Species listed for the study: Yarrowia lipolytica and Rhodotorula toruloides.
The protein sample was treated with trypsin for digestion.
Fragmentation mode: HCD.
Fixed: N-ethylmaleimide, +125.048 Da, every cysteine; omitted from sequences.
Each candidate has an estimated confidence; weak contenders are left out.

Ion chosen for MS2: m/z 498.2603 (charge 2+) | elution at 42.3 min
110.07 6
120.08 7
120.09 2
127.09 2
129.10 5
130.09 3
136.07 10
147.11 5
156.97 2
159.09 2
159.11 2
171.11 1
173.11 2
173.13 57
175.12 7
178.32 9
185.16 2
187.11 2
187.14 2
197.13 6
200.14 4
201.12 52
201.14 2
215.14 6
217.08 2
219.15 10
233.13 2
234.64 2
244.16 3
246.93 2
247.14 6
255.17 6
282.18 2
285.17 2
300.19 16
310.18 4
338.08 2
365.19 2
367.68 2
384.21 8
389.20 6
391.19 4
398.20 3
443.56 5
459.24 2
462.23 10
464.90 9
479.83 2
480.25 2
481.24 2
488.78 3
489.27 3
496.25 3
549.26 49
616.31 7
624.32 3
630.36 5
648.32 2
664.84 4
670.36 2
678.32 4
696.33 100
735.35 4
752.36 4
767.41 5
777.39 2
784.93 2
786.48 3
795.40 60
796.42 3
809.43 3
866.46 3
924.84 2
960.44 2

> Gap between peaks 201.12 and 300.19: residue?
Gap 99.07: valine (V), residue mass 99.07.

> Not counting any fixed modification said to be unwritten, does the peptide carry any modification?
No reportable modification.

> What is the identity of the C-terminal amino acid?
R, arginine.

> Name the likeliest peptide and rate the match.
SLVFSASER (0.99)

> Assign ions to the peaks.
120.08 F immonium, 173.13 a2, 175.12 y1, 201.12 b2, 217.08 SE internal, 219.15 VF-CO internal, 247.14 VF internal, 282.18 b3-H2O, 300.19 b3, 389.20 y7-H2O(2+), 391.19 y3, 398.20 y7(2+), 462.23 y4, 549.26 y5, 678.32 y6-H2O, 696.33 y6, 777.39 y7-H2O, 795.40 y7

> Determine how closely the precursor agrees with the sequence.
Computed m/z 498.2615, giving -2.3 ppm error.

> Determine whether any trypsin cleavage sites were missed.
Missed cleavages: none.